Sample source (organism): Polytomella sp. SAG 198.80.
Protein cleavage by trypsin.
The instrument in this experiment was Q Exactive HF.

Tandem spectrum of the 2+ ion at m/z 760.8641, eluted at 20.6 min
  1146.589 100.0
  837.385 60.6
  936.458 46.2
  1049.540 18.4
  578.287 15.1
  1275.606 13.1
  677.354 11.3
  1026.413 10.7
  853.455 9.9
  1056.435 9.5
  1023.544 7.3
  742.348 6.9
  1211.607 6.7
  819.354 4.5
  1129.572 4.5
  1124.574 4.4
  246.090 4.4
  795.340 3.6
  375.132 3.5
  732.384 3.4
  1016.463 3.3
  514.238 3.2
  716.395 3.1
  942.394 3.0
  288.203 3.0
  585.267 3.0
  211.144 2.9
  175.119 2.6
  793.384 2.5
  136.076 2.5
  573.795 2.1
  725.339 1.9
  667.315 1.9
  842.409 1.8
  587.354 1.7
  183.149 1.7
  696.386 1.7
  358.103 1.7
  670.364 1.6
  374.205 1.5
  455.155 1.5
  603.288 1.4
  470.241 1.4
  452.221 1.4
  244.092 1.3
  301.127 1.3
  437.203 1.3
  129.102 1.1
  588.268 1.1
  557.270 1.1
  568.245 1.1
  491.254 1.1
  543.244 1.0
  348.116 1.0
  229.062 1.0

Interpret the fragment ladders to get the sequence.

Precursor: m/z 760.8641; charge: 2+; neutral mass: 1519.714 Da.

For the y series, read from the C-terminus and start from water plus a proton (19.018):
y1 175.119: +156.101 = R
y ion 491.254: +316.135 = perhaps C(+57.02) + R (order unknown)
y ion 578.287: +87.033 = S
y ion 677.354: +99.067 = V
y ion 837.385: +160.031 = C(+57.02)
y ion 936.458: +99.073 = V
y ion 1049.540: +113.082 = L/I
y ion 1146.589: +97.049 = P
The last y ion falls 374.13 short of MH+, which corresponds to unidentified residues

From the N-terminus, the b series, with one proton (1.007) as its origin:
b2 246.090: +245.083 = perhaps M + N (order unknown)
b3 375.132: +129.042 = E
b5 585.267: +210.135 = perhaps L/I + P (order unknown)

Together the steps give (245.083 Da)EPLVC[+57.0215]VS(316.135 Da)R, with each open stretch written as its mass. Mass does not tell L from I, so L stands for either.

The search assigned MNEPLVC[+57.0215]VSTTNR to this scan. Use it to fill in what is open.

245.083 Da is MN, whose residues add up to 245.083.
316.135 Da is TTN, whose residues add up to 316.138.
Its calculated mass is 1519.712 Da, and the precursor gives 1519.714.

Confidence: 0.99
Interpreted peaks: 1146.589 is y10 | 837.385 is y7 | 936.458 is y8 | 1049.540 is y9 | 578.287 is y5 | 677.354 is y6 | 1129.572 is y10-17 | 246.090 is b2 | 375.132 is b3 | 585.267 is b5 | 211.144 is internal-PL | 175.119 is y1 | 573.795 is y10(2+) | 667.315 is b6-17 | 183.149 is internal-PL-28 | 358.103 is b3-17 | 455.155 is b4-17 | 470.241 is internal-PLVC[+57.0215] | 244.092 is internal-NE | 557.270 is a5 | 568.245 is b5-17 | 491.254 is y4 | 229.062 is b2-17